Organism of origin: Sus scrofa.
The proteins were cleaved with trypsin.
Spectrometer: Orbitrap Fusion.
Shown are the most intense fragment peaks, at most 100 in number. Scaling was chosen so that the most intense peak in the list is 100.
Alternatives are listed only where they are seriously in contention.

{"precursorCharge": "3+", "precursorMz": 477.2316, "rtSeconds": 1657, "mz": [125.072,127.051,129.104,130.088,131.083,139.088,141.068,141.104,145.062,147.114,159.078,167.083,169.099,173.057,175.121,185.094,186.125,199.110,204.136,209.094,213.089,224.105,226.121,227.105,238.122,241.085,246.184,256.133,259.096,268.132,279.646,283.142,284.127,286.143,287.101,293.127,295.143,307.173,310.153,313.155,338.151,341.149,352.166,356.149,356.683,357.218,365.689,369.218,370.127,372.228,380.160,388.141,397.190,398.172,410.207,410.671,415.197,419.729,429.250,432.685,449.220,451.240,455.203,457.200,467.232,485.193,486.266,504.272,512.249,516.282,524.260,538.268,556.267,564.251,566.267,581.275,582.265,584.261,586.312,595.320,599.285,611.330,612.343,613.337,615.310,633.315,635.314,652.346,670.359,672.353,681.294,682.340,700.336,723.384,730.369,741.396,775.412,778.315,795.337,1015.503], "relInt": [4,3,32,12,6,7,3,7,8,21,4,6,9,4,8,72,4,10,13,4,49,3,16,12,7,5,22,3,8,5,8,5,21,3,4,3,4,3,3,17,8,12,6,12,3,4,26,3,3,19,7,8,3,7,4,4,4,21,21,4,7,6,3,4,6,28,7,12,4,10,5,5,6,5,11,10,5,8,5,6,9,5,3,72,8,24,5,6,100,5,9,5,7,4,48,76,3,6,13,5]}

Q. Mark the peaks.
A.
730.37 y6
129.10 y1-H2O
485.19 internal-PEEE
365.69 y6++
633.32 y5
246.18 y2
147.11 y1
130.09 y1-NH3
356.15 internal-PEE
504.27 y4
581.28 b6-H2O
599.29 b6
615.31 y5-H2O
388.14 internal-EEE
145.06 a2
584.26 internal-PEEEV
700.34 b7
398.17 b4-NH3
1015.50 y9
268.13 internal-PST-H2O
415.20 b4
287.10 b3
357.22 y3-H2O
173.06 b2
512.25 b5
457.20 internal-TPEE
356.68 y6-H2O++
286.14 internal-PST
455.20 b9-NH3++
370.13 internal-EEE-H2O
397.19 b4-H2O

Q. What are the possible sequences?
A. DGNKPSTPEEEVK
Certainty: confident, 99%

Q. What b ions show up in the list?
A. b2, b3, b4, b5, b6 and b7.